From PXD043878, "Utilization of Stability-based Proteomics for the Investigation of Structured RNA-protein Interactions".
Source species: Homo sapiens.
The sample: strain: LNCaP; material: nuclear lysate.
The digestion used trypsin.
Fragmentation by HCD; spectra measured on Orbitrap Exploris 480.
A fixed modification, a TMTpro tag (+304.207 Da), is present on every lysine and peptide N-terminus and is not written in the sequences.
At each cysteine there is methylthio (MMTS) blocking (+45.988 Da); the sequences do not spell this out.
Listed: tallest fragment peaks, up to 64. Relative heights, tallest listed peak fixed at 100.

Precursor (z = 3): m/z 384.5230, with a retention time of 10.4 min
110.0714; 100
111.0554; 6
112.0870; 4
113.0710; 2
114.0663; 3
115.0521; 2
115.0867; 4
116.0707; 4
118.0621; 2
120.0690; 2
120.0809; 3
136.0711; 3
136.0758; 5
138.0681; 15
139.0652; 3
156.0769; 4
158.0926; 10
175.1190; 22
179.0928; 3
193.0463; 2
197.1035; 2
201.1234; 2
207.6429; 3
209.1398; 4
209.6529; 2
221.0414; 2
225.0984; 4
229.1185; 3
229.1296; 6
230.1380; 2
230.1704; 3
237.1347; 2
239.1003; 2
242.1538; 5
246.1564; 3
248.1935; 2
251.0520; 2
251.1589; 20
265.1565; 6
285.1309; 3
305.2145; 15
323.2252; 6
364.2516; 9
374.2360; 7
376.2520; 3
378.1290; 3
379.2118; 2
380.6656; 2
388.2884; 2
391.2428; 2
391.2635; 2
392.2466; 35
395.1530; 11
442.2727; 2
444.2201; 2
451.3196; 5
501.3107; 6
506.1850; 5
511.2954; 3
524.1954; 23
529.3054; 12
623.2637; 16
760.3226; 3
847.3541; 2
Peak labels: 175.1190 is y1 +R | 246.1564 is y2 +A | 395.1530 is y3 +C | 524.1954 is y4 +E | 623.2637 is y5 +V | 760.3226 is y6 +H | 380.6656 is y6^2 | 392.2466 is b1 +S | 529.3054 is b2 +H | 265.1565 is b2^2 | 379.2118 is b4^2 +VE | 158.0926 is y1-17 | 229.1296 is y2-17 | 378.1290 is y3-17 | 506.1850 is y4-18 | 511.2954 is b2-18 | 364.2516 is a1 | 501.3107 is a2 | 193.0463 is int CA-28 | 201.1234 is int VE-28 | 209.1398 is int HV-28 | 221.0414 is int CA | 229.1185 is int VE | 237.1347 is int HV | 110.0714 is imm H | 112.0870 is imm R-17 | 305.2145 is intact tag
Top hit: SHVECAR
How sure: firm
Could also be: none found
Elemental formula: C40[13C]7H79N13[15N]2O14S2; Calculated monoisotopic mass: 1150.5548 Da; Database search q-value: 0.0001; Protein: WD40 repeat-containing protein SMU1 (SMU1, Q2TAY7); Residues the ladder does not order: none